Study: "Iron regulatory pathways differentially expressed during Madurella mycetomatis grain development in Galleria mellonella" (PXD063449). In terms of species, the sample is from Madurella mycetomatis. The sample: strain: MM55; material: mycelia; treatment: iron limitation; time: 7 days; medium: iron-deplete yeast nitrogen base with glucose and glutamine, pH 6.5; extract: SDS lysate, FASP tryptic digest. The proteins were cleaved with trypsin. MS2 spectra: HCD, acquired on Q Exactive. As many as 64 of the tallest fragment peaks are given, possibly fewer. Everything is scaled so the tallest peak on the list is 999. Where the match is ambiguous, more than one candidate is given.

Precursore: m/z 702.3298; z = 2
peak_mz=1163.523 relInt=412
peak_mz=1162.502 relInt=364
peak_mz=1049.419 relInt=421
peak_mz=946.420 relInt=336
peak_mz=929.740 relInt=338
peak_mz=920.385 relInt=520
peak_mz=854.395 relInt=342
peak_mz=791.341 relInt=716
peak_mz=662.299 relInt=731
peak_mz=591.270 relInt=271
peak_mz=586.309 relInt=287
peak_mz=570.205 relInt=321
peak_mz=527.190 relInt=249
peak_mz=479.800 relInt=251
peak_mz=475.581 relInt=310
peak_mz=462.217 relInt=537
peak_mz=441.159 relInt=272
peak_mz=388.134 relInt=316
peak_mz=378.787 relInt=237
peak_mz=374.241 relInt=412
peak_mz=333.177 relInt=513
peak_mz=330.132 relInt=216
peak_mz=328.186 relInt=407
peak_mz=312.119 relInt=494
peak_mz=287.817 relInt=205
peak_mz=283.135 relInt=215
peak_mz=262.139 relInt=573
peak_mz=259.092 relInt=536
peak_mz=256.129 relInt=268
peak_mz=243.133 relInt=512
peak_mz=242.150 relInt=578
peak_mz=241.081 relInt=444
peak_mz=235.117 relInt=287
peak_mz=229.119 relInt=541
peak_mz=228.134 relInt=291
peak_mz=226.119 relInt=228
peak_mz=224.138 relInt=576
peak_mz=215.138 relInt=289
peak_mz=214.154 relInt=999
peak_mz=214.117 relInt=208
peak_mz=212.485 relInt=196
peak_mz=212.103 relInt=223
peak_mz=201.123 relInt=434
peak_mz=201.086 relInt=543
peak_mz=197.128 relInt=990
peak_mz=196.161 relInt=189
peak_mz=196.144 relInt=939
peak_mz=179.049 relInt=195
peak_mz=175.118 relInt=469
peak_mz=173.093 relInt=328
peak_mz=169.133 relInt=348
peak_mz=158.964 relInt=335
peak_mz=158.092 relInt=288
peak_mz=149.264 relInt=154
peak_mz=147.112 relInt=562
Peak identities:
ion	m/z
y1	147.112
a2	214.154
b2-H2O	224.138
b2	242.150
y2	262.139
y3	333.177
internal-EEE	388.134
y4	462.217
y5	591.270
y6	662.299
y7	791.341
y8	920.385
y9	1049.419
y10	1162.502
Top candidate: QLLEEEAEEADK (confidence 99%)
PTMs: none
Chemical formula: C58H94N14O26
Calculated monoisotopic mass: 1402.6464 Da
Cleavages seen: 10 of 11
From protein: Tropomyosin-1 (MMYC01_205753, A0A175W2K5)
Organism: Madurella mycetomatis
Precursor neutral mass: 1402.645 Da